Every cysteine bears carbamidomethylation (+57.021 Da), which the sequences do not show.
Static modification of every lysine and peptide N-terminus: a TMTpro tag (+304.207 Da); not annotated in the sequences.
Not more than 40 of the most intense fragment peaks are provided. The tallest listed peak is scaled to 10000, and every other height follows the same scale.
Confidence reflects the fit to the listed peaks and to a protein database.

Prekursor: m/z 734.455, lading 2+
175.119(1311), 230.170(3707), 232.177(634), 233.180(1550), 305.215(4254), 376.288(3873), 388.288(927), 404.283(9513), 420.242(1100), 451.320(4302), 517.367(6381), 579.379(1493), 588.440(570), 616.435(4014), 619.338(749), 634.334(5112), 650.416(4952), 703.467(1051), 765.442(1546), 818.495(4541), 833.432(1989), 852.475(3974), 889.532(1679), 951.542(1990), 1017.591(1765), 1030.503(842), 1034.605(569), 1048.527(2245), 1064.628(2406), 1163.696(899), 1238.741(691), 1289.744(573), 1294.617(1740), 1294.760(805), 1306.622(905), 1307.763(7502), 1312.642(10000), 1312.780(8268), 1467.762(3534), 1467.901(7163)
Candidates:
1) VLVSDAQK, very high
Calculated mass: 1466.8954 Da | Bonds covered: 7 of 7 | Source protein: Transcription intermediary factor 1-beta isoform X1 (TRIM28, A0A9F2WBQ6) | Protein's organism: Python bivittatus | Measured neutral mass: 1466.895 Da
Fragment assignments: intact tag (305.215); a_1+ (376.288); b_1+ (404.283); y_1+ (451.320); b_2+ (517.367); y_2+ (579.379); a_3+ (588.440); b_3+ (616.435); y_3+ (650.416); b_4+ (703.467); y_4+ (765.442); b_5+ (818.495); y_5+ (852.475); b_6+ (889.532); y_6+ (951.542); b_7+ (1017.591); y_7+ (1064.628); p+ (1467.901)

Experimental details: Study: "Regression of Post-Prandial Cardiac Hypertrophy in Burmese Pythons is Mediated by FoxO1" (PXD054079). Biological source: Python bivittatus. Conditions of this sample: material: heart ventricle tissue; mixed: pooled feeding timepoints (TMT multiplex). For digestion, trypsin was used. Instrument used: Q Exactive HF-X. Where isotope peaks gave a fragment's charge, it was converted to its singly charged m/z.